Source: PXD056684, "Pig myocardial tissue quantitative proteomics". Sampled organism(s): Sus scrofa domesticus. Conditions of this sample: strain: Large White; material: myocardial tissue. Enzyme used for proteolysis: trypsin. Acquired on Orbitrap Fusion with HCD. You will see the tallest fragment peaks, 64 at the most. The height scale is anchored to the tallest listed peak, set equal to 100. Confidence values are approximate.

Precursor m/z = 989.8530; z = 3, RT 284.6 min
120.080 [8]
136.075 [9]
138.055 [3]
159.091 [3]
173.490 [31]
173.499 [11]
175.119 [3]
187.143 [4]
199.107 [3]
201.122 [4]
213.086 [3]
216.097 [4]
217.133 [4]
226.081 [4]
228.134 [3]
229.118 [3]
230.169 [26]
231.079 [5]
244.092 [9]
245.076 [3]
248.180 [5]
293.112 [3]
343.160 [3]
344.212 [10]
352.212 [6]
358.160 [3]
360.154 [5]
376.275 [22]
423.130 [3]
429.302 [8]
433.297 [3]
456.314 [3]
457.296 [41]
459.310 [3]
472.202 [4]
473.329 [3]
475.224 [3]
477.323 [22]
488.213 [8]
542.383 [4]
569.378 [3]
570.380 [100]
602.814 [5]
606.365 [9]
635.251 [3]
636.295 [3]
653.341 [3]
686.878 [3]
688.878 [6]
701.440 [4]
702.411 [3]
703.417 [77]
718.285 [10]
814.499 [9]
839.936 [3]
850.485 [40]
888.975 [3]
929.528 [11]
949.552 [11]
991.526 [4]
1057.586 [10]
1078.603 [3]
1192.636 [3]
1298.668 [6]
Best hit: [TMT6plex]-NIIPFDQM[Oxidation]TIEDLNEVFPETK[TMT6plex] (near certain)
Monoisotopic mass: 2966.5353 Da; Matched intensity: 75%; Bond coverage: 14 of 20; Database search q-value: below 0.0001; Measured neutral mass: 2966.537 Da
Ion assignments: b3 at 570.380, y4 at 703.417, b2 at 457.296, y5 at 850.485, tag ion at 230.169, y2 at 477.323, y1 at 376.275, b6 at 929.528, y6 at 949.552, b1 at 344.212, b7 at 1057.586, internal DQ at 244.092, y3 at 606.365, b5 at 814.499, internal PFDQ at 488.213, F immonium at 120.080, a2 at 429.302, y4(2+) at 352.212, internal PFD at 360.154, internal DL-CO at 201.122, internal EDLN at 472.202, a3 at 542.383, internal DQ-CO at 216.097, y7 at 1078.603, y2-H2O at 459.310, internal IED at 358.160, internal DLN at 343.160, internal PFDQM[Oxidation] at 635.251, internal ED at 245.076, y8 at 1192.636, internal DL at 229.118, internal LN at 228.134